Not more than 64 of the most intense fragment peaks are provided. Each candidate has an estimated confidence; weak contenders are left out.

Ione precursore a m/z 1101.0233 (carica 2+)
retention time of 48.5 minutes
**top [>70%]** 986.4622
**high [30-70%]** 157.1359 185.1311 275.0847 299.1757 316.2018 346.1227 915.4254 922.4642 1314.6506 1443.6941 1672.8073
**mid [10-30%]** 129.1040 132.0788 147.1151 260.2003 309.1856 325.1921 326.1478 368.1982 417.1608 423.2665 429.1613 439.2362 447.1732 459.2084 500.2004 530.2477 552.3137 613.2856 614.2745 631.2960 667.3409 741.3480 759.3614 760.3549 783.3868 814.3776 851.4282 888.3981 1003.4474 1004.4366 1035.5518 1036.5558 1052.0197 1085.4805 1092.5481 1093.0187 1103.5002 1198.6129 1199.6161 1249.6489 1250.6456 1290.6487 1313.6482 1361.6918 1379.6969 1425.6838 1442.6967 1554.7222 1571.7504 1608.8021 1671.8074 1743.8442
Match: AINC(cam)ATQEDVIATM(ox)DEYLK [confident]
Molecular formula: C92H149N23O35S2; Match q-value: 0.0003; Precursor neutral mass: 2200.032 Da; Order taken from the database: A1-I2, V10-I11
Fragment annotation:
986.46 → y8
915.43 → y7
299.18 → b3
346.12 → int NC(cam)A
157.14 → a2
185.13 → b2
922.46 → y8-CH4SO
423.27 → y3
459.21 → b4
1199.62 → y10 13C
1313.65 → y11
1442.70 → y12
814.38 → y6
530.25 → b5
260.20 → y2
667.34 → y5
147.12 → y1
1036.56 → y9-CH4SO 13C
1198.61 → y10
631.30 → b6
1035.55 → y9-CH4SO
552.31 → y4
613.29 → b6-H2O
447.17 → int NC(cam)AT
1250.65 → y11-CH4SO 13C
741.35 → b7-H2O
614.27 → b6-NH3
851.43 → y7-CH4SO
888.40 → b8
1249.65 → y11-CH4SO
1085.48 → b10-NH3
1671.81 → y14
759.36 → b7
129.10 → y1-H2O

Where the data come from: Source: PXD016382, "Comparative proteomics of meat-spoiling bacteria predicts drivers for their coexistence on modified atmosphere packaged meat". Conditions of this sample: material: bacterial cells; medium: meat simulation medium; time: exponential growth phase. The protease here was trypsin. Instrument: Q Exactive HF-X, HCD.